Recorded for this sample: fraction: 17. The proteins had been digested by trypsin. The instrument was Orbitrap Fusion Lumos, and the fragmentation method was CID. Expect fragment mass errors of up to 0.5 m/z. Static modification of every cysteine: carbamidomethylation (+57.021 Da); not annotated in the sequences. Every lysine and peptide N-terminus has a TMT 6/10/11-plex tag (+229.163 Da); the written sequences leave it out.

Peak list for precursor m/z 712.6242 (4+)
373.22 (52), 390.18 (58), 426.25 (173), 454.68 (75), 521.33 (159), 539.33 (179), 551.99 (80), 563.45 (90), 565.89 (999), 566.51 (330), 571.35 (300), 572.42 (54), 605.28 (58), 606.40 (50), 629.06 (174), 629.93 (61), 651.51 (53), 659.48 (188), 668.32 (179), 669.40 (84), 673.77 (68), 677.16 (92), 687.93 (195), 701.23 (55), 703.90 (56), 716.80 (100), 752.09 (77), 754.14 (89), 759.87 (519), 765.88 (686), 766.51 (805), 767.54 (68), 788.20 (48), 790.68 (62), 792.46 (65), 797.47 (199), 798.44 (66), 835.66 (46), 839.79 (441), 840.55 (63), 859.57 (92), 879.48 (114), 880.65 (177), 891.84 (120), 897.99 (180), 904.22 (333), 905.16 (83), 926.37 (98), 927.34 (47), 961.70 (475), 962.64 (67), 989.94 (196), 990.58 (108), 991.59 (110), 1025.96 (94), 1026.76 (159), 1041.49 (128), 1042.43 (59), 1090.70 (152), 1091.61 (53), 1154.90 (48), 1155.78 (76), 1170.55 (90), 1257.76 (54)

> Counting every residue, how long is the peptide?
Its length is 20 residues.

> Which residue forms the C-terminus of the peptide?
R, arginine.

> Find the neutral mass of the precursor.
2846.468 Da; that is (m/z − 1.00728) times 4.

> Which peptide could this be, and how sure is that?
1. LIDAMKPFGVFEDEEELNHR	very high, 99%

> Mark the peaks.
426.25  y3
521.33  y4-H2O or y8^2+
539.33  y4
565.89  b6^2+
571.35  b3
572.42  b3 isotope
659.48  y10^2+
668.32  y5
669.40  y5 isotope
687.93  b8^2+
716.80  b9^2+
759.87  y17^3+
765.88  b10^2+
797.47  y6
798.44  y6 isotope
839.79  b11^2+
859.57  y14^2+
891.84  b19^3+
904.22  b12^2+
926.37  y7
927.34  y7 isotope
961.70  b13^2+
1025.96  b14^2+
1041.49  y8
1042.43  y8 isotope
1090.70  b15^2+
1170.55  y9

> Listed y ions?
y3, y4, y5, y6, y7, y8, y9, y10, y14 and y17.

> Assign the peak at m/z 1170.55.
The signal at m/z 1170.55 corresponds to y9, namely the last 9 residues (EDEEELNHR), charge 1+.

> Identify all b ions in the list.
b3, b6, b8, b9, b10, b11, b12, b13, b14, b15 and b19.